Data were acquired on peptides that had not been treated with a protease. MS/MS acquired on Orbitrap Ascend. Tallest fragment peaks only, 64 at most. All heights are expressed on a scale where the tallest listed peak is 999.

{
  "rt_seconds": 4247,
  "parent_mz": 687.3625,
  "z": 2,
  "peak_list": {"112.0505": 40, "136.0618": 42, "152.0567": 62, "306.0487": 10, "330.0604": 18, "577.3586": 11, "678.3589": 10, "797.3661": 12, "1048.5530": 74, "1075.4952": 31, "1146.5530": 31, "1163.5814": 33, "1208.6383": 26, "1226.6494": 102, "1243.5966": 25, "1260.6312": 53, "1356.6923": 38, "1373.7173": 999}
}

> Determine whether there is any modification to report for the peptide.
No modifications to list.

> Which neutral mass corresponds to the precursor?
That works out to 1372.710 Da: (m/z − 1.00728) × 2.

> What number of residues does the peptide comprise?
Its length is 11 residues.

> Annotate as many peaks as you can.
y4 577.3586
y8 1048.5530
y9 1163.5814
y10 1260.6312
b7 797.3661
b10 1208.6383
y9-NH3 1146.5530
y10-NH3 1243.5966
p-H2O 2+ 678.3589
p 1373.7173

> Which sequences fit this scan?
IPDEINDRVRF (very strong)